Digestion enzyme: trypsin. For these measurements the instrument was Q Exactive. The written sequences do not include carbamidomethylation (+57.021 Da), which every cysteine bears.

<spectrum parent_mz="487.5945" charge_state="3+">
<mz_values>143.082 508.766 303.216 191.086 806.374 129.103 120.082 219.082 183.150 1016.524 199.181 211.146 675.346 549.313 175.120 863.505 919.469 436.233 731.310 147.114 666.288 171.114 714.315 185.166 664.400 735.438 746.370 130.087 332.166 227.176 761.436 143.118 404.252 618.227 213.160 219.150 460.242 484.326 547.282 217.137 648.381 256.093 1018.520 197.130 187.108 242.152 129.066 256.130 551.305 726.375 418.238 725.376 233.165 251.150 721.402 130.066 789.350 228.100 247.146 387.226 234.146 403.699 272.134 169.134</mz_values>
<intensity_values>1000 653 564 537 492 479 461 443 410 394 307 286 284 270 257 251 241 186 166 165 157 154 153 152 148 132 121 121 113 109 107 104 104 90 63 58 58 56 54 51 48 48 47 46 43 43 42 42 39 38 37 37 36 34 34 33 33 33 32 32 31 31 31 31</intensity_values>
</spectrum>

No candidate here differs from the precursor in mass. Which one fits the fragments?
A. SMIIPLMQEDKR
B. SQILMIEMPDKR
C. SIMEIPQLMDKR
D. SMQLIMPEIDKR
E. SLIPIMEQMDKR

SMIIPLMQEDKR, candidate A.

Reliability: secure, 99%
Peaks accounted for:
y1 175.120
a2 191.086
b2 219.082
y2 303.216
b3 332.166
y6 2+ 403.699
y3 418.238
y7 2+ 460.242
y8 2+ 508.766
y4 547.282
y5 675.346
internal PLMQED 714.315
y6-NH3 789.350
y6 806.374
y7 919.469
y8 1016.524